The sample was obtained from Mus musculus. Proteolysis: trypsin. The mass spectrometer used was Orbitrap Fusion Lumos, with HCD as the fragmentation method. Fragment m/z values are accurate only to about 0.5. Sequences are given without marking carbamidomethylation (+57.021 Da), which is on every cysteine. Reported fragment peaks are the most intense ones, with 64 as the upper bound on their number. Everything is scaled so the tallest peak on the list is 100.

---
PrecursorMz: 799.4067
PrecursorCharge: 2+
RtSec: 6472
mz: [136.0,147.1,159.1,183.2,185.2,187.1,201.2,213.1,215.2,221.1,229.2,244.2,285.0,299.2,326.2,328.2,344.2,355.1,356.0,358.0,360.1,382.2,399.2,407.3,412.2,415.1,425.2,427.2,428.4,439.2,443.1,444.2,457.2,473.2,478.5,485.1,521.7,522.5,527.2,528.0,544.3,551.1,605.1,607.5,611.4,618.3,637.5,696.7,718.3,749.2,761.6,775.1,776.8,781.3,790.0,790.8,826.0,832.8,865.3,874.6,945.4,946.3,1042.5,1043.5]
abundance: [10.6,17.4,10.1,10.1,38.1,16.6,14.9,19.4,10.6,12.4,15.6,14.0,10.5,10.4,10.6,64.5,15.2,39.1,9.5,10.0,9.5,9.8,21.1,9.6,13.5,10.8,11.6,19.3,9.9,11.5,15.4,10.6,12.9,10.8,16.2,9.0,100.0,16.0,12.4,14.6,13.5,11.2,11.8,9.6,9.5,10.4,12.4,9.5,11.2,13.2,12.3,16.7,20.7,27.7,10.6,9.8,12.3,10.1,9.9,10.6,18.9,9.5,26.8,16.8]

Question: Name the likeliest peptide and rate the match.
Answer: VIDVEPPVIDWCR [99%]

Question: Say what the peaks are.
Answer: 159.1: Imm-W, 185.2: a2, 213.1: b2, 328.2: b3, 399.2: a4, 427.2: b4, 473.2: y7^2, 521.7: y8^2, 618.3: y4-H2O, 749.2: y5, 945.4: y7, 946.3: y7 isotope, 1042.5: y8, 1043.5: y8 isotope

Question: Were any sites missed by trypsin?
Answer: No, none.

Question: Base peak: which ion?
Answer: The peak at m/z 521.7 is y8^2: the last 8 residues (PPVIDWCR), charge 2+.